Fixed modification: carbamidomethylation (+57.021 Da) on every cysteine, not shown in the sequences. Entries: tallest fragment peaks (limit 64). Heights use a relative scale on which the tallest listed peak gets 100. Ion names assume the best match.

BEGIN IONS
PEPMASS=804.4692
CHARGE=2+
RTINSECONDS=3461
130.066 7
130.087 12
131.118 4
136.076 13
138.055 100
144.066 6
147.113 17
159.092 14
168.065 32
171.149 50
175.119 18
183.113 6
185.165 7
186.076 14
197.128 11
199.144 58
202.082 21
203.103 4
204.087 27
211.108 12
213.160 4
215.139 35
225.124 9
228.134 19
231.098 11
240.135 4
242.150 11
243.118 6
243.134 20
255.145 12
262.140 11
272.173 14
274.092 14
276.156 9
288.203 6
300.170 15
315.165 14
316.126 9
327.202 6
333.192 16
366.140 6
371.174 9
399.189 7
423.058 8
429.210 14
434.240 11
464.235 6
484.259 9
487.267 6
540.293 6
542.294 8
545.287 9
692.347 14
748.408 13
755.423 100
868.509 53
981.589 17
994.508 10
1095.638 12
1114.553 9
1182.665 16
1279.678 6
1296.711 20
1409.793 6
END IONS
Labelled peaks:
175.119  y1
272.173  y2
545.287  y4
755.423  y6
868.509  y7
981.589  y8
1095.638  y9
1182.665  y10
1296.711  y11
1409.793  y12
199.144  b2
255.145  y2-NH3
1279.678  y11-NH3
171.149  a2
315.165  internal INS
316.126  internal NSN
327.202  internal VIN
371.174  internal PIC
429.210  internal INSN
484.259  internal LPIC
Candidate: VVINSNILPICLPR (very high)
Modifications: only the fixed ones
Chemical formula: C72H126N20O19S
Share of listed intensity explained: 43%
Backbone bonds with an ion: 10 of 13
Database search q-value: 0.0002
Source protein: Complement C1s subcomponent (MASP2, F6YAM5)
Protein positions: 543-556

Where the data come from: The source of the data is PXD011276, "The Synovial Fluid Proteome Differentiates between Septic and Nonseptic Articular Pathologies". The sample was prepared from Equus caballus. Experimental condition: material: synovial fluid; health: osteoarthritis; extract: ProteoMiner low-abundance protein enrichment, on-bead tryptic digest. The proteins had been digested by trypsin. The experiment used Q Exactive as its mass spectrometer.